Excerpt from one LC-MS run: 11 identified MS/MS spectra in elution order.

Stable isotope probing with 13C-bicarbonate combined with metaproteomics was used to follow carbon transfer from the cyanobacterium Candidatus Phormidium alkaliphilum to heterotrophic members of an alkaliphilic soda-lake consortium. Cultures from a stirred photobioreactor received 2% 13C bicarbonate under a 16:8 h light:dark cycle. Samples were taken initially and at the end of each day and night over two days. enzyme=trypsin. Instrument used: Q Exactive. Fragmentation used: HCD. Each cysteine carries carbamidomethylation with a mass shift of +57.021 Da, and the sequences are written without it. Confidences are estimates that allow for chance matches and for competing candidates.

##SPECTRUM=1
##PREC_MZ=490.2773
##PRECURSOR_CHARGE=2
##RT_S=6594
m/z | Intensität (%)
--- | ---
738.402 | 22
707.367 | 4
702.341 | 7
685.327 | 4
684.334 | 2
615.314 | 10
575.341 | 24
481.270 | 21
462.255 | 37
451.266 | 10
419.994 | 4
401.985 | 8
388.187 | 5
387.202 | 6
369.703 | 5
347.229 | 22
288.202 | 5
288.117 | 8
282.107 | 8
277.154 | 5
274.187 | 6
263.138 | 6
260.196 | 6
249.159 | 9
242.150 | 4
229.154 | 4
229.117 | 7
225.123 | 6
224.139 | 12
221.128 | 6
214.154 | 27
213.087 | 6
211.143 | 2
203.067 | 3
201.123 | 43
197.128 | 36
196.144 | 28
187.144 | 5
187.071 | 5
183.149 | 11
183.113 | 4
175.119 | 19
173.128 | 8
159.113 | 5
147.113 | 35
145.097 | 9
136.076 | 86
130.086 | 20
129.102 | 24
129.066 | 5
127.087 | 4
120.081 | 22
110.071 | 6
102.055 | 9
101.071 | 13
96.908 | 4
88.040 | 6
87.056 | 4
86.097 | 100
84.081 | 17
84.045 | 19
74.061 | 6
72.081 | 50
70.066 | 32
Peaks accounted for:
84.045	Q-17 immonium
84.081	K-17 immonium
86.097	L/I immonium
88.040	D immonium
101.071	a_1
129.102	y_1-18
130.086	y_1-17
136.076	Y immonium
147.113	y_1
173.128	int SL-28
183.113	int SL-18
201.123	int SL
203.067	int DS
214.154	a_2
224.139	b_2-18
225.123	b_2-17
229.117	int LD
242.150	b_2
249.159	int LY-28
260.196	y_2
277.154	int LY
347.229	y_3
369.703	y_6^2
387.202	b_3-18
388.187	b_3-17
462.255	y_4
481.270	precursor-18^2
575.341	y_5
615.314	b_5-18
702.341	b_6-18
738.402	y_6
Peptide call: QLYLDSLK
Confidence: 99%
Other contenders: n/a
Modified residues: none
Molecular formula: C45H74N10O14
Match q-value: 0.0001
Measured neutral mass: 978.540 Da

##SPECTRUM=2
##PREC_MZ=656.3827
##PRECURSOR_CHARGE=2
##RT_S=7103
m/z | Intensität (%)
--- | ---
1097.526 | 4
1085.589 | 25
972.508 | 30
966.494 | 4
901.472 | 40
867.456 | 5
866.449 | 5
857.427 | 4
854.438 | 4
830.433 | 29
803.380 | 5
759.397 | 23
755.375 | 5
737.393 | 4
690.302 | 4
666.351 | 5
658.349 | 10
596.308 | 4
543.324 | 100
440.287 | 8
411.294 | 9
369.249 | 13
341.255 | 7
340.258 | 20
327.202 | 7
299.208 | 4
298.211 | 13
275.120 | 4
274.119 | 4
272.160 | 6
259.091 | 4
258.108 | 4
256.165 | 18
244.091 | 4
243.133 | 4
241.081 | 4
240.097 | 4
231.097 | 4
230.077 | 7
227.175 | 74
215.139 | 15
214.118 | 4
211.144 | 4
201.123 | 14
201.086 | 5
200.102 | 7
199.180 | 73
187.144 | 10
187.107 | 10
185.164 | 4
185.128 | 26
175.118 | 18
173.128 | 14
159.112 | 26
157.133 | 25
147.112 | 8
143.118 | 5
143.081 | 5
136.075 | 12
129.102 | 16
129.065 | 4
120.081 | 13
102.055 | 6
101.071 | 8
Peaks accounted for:
143.081	int AA
157.133	int LA-28
173.128	int TV-28
175.118	y_1
185.128	int LA
199.180	a_2
201.123	int TV
214.118	int AAA
227.175	b_2
256.165	int LAA
272.160	int ATV
298.211	int ILA
327.202	int LAAA
340.258	b_3
369.249	int ILAA
411.294	b_4
543.324	y_5
658.349	y_6
759.397	y_7
830.433	y_8
901.472	y_9
972.508	y_10
1085.589	y_11
Peptide call: IILAAATDPATVR
Confidence: 99%
Other contenders: n/a
Modified residues: none
Molecular formula: C58H102N16O18
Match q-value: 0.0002
Measured neutral mass: 1310.751 Da

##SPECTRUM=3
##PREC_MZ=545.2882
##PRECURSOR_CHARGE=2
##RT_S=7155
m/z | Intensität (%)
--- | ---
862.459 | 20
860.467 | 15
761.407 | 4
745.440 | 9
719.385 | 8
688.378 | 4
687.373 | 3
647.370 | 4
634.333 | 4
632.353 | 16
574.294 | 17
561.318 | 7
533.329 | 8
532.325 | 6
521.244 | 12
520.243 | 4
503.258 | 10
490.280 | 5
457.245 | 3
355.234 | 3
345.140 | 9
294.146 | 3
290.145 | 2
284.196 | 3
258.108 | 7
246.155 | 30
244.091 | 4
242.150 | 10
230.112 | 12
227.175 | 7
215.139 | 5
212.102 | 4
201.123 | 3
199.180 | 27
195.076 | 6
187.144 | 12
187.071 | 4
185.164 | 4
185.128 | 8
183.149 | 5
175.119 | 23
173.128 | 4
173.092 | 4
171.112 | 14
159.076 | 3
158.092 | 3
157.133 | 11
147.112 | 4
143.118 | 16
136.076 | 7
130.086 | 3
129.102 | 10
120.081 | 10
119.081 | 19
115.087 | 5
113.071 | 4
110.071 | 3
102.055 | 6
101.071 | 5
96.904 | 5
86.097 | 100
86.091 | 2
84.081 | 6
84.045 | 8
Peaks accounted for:
86.097	L/I immonium
158.092	y_1-17
159.076	a_2
175.119	y_1
187.071	b_2
230.112	a_3
246.155	y_2
258.108	b_3
632.353	y_6
719.385	y_7
Peptide call: ADALSMVGVAR
Confidence: 98%
Other contenders: n/a
Modified residues: none
Molecular formula: C45H80N14O15S
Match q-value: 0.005
Measured neutral mass: 1088.562 Da

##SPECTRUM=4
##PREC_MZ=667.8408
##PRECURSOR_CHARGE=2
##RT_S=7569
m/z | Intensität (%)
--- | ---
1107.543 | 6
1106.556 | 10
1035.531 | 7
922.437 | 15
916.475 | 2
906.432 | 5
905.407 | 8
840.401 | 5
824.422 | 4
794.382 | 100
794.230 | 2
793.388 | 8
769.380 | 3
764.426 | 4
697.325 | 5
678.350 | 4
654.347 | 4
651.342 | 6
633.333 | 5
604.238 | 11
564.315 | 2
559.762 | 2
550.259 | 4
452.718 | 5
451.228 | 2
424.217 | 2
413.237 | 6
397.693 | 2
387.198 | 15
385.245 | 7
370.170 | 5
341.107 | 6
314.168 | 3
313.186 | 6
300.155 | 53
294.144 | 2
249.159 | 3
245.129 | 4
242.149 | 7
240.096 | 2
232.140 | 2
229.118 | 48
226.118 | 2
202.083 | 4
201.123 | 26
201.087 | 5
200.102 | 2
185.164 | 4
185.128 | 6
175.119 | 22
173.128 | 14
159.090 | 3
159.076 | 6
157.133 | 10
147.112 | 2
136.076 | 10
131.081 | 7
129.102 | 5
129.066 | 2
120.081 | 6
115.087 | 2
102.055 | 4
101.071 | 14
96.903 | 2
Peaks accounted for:
101.071	Q immonium
102.055	E immonium
120.081	F immonium
136.076	Y immonium
157.133	int AL-28
175.119	y_1
185.128	int AL
201.087	int EA
201.123	a_2
226.118	int QP
229.118	b_2
242.149	int LQ
245.129	int PF
300.155	b_3
313.186	int ALQ
314.168	int EAL
370.170	y_3-17
385.245	a_4
387.198	y_3
397.693	y_6^2
413.237	b_4
452.718	y_7-18^2
550.259	y_4
697.325	y_5
794.382	y_6
905.407	y_7-17
922.437	y_7
1035.531	y_8
1106.556	y_9
Peptide call: VEALQPFYPDR
Confidence: 99%
Other contenders: n/a
Modified residues: none
Molecular formula: C62H91N15O18
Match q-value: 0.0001
Measured neutral mass: 1333.667 Da

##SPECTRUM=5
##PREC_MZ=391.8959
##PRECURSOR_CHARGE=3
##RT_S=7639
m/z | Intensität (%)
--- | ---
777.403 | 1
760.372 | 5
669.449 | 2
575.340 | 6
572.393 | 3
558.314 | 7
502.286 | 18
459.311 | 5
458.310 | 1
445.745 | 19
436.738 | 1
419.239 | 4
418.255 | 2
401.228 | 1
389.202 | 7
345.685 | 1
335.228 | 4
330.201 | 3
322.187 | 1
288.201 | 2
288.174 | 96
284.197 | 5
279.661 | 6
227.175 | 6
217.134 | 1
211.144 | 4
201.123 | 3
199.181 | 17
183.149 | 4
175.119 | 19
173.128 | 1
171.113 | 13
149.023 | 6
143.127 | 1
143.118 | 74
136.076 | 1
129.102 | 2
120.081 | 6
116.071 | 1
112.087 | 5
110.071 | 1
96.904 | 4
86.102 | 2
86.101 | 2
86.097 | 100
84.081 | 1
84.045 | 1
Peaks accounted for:
86.097	L/I immonium
112.087	R-17 immonium
120.081	F immonium
143.118	a_2
171.113	b_2
173.128	int LS-28
175.119	y_1
199.181	int LL-28
201.123	int LS
227.175	int LL
279.661	y_4-17^2
284.197	b_3
288.174	y_4^2
345.685	y_5^2
389.202	y_6^2
401.228	int PFR
436.738	y_7-18^2
445.745	y_7^2
502.286	y_8^2
558.314	y_4-17
575.340	y_4
760.372	y_6-17
777.403	y_6
Peptide call: GLLLSDPFRR
Confidence: 99%
Other contenders: n/a
Modified residues: none
Molecular formula: C53H88N16O14
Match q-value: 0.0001
Measured neutral mass: 1172.666 Da

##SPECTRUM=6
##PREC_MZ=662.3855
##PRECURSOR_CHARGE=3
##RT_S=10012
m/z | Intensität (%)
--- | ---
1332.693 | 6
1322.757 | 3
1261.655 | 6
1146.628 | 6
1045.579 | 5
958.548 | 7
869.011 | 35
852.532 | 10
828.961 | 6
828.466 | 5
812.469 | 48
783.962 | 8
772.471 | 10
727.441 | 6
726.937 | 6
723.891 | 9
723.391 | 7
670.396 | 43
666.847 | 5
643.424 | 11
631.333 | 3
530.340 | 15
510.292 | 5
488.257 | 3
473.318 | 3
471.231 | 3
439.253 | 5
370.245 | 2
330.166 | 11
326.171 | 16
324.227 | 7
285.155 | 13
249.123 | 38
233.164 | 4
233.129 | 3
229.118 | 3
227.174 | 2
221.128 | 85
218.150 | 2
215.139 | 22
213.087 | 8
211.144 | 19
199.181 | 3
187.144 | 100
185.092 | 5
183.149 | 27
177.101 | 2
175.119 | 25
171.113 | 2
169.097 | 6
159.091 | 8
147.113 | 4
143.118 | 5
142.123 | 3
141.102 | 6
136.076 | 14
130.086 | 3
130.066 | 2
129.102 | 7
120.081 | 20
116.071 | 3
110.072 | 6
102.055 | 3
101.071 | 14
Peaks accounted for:
120.081	F immonium
136.076	Y immonium
141.102	int PA-28
143.118	int IG-28
169.097	int PA
171.113	int IG
175.119	y_1
183.149	int LP-28
185.092	int SP
199.181	int LL-28
211.144	int LP
221.128	a_2
227.174	int LL
249.123	b_2
285.155	int IGN
324.227	int PLL
670.396	y_12^2
726.937	y_13^2
727.441	y_13^2 iso1
783.962	y_14^2
812.469	y_15^2
852.532	y_8
869.011	y_16^2
1322.757	y_12-17
Peptide call: TFIGNLPAYRPGLSPLLR
Confidence: 90%
Other contenders: n/a
Modified residues: none
Molecular formula: C93H149N25O23
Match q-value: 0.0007
Measured neutral mass: 1984.135 Da

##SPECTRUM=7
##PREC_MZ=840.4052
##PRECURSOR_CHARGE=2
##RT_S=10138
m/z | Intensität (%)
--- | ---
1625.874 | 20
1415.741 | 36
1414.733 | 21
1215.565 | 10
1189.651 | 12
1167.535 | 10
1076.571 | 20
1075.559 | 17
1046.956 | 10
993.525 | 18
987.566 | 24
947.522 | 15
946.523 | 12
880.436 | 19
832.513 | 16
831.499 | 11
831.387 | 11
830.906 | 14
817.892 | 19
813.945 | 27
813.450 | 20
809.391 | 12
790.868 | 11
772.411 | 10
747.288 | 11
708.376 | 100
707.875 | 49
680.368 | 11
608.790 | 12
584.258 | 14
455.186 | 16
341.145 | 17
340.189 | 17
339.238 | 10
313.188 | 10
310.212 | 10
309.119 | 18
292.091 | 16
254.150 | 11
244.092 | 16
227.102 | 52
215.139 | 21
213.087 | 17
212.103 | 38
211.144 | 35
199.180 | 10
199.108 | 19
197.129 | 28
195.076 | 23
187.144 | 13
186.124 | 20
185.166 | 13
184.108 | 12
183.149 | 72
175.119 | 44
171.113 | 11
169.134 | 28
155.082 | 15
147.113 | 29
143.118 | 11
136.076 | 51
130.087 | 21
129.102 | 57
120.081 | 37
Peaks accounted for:
129.102	y_1-18
130.087	y_1-17
136.076	Y immonium
147.113	y_1
680.368	y_6
809.391	y_7
880.436	y_8
993.525	y_9
1075.559	y_10-17
1076.571	y_10-17 iso1
1167.535	b_12-17
Peptide call: DTAGNEVIAEAIDYAK
Confidence: 90%
Other contenders: n/a
Modified residues: none
Molecular formula: C72H114N18O28
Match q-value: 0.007
Measured neutral mass: 1678.796 Da

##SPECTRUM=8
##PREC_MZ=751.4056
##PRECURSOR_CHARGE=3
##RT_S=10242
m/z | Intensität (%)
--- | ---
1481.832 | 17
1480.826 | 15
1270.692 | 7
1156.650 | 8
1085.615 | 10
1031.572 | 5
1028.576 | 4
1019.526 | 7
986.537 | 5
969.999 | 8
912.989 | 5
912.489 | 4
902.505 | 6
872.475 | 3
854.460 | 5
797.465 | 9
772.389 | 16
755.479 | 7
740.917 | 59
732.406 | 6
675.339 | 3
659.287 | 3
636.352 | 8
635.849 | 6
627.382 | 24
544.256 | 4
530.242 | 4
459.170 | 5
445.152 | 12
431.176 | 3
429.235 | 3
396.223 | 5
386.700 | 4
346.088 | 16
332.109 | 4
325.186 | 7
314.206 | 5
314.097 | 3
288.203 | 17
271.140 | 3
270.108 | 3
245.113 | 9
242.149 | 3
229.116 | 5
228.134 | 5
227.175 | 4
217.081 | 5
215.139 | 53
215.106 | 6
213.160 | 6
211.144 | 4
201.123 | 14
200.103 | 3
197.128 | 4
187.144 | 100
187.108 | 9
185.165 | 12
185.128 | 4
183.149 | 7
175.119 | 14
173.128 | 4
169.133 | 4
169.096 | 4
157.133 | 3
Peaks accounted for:
175.119	y_1
183.149	int IP-28
185.165	int LV-28
187.144	a_2
197.128	b_2-18
201.123	int DI-28
211.144	int IP
213.160	int LV
215.139	b_2
228.134	int LN
229.116	int DI
288.203	y_2
314.206	b_3
325.186	int PLN
346.088	int DDD
396.223	int PLNA
429.235	b_4
459.170	int DDDI
544.256	b_5
627.382	y_5
635.849	y_11^2
636.352	y_11^2 iso1
659.287	b_6
732.406	y_13-17^2
740.917	y_13^2
755.479	y_6
797.465	y_14^2
912.489	y_16^2
912.989	y_16^2 iso1
969.999	y_17^2
1019.526	y_18^2
1085.615	y_9
1156.650	y_10
1270.692	y_11
1480.826	y_13
1481.832	y_13 iso1
Peptide call: TLVDDDIPLNAGCLKPLEIR
Confidence: 99%
Other contenders: n/a
Modified residues: only the fixed ones
Molecular formula: C98H166N26O32S
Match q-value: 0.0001
Measured neutral mass: 2251.195 Da

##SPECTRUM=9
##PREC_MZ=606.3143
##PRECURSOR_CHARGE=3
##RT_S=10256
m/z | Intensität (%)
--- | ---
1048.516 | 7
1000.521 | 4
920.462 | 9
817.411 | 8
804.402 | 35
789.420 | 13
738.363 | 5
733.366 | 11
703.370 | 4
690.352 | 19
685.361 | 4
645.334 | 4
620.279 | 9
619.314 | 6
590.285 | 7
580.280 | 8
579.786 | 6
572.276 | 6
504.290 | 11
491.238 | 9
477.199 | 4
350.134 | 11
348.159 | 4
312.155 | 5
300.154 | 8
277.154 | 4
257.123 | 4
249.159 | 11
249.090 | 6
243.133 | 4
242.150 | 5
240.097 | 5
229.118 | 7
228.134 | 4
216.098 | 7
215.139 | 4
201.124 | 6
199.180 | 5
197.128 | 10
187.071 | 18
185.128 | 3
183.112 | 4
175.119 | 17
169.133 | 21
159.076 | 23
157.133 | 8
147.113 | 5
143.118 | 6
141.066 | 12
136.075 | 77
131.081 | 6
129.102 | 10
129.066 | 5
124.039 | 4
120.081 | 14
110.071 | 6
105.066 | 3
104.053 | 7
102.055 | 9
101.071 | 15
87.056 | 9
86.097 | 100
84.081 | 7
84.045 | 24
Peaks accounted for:
84.045	E-18 immonium
86.097	L/I immonium
87.056	N immonium
101.071	Q immonium
102.055	E immonium
104.053	M immonium
175.119	y_1
249.090	b_2
348.159	b_3
477.199	b_4
491.238	y_4
572.276	b_5-18
590.285	b_5
620.279	y_5
685.361	b_6-18
703.370	b_6
733.366	y_6
789.420	a_7
804.402	y_7
817.411	b_7
1000.521	y_9
Peptide call: M[Oxidation]TVELINPVAIEQGMR
Confidence: 99%
Other contenders: n/a
Modified residues: oxidation on M1
Molecular formula: C77H133N21O25S2
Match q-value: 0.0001
Measured neutral mass: 1815.921 Da

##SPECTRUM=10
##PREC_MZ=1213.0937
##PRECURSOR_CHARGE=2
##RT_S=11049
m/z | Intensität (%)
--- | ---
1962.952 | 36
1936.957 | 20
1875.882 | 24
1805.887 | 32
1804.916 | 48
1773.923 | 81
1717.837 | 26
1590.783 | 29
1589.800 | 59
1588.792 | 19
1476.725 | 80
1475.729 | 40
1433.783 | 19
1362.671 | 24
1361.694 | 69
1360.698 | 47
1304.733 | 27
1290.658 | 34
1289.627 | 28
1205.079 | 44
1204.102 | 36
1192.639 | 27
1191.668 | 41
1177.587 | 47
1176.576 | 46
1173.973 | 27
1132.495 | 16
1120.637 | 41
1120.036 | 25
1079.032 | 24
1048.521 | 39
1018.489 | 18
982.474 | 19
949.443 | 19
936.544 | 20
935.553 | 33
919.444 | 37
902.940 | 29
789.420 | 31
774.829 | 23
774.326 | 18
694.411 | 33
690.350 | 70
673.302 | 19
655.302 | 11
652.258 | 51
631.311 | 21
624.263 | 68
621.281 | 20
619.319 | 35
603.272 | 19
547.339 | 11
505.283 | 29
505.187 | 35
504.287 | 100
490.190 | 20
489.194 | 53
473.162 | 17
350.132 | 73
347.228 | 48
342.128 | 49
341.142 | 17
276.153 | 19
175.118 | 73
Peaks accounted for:
341.142	int PNE
342.128	int PED
347.228	y_3
489.194	b_4
490.190	int DYPN
505.187	int PEDY
547.339	y_5
624.263	a_5
652.258	b_5
694.411	y_6
935.553	y_9
1120.637	y_11
1191.668	y_12
1204.102	precursor-18^2
1304.733	y_13
1433.783	y_14
1773.923	y_17
Peptide call: FPEDYPNEELAGQGAIFTVTVK
Confidence: 90%
Other contenders: n/a
Modified residues: none
Molecular formula: C111H165N25O36
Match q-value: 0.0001
Measured neutral mass: 2424.173 Da
Likely co-fragmented peptide: GEYLSASQLDALQQMVADSNKR (2+, m/z 1212.59): y_1 175.118, b_3 350.132, y_4 504.287, b_6 621.281, y_6 690.350, y_7 789.420, y_9 1048.521, y_10 1176.576, y_12 1360.698, y_13 1475.729

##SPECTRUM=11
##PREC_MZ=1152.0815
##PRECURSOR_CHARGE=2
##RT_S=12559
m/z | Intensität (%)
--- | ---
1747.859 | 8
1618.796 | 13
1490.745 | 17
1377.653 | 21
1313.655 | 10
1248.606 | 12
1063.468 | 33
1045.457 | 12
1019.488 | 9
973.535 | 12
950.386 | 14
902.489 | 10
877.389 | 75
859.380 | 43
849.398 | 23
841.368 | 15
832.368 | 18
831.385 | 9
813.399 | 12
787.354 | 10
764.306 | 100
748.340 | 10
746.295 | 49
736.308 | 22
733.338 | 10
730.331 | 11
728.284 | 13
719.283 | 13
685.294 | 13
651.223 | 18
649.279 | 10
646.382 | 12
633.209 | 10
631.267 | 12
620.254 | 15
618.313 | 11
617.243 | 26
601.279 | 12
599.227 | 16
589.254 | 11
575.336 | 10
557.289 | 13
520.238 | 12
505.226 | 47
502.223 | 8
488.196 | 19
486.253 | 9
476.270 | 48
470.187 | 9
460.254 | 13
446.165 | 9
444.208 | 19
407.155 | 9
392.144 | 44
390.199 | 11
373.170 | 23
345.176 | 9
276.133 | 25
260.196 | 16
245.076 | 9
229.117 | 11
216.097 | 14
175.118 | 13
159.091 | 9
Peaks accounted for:
229.117	b_2
260.196	y_2
444.208	b_4
476.270	y_4
557.289	b_5
575.336	y_5
646.382	y_6
813.399	b_7
902.489	y_8
973.535	y_9
1248.606	y_11
1313.655	y_12-64
1377.653	y_12
1490.745	y_13
1618.796	y_14
Peptide call: LDSQLQQLEM[Oxidation]QAQQAVSELK
Confidence: 99%
Other contenders: n/a
Modified residues: oxidation on M10
Molecular formula: C96H163N27O36S
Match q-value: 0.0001
Measured neutral mass: 2302.148 Da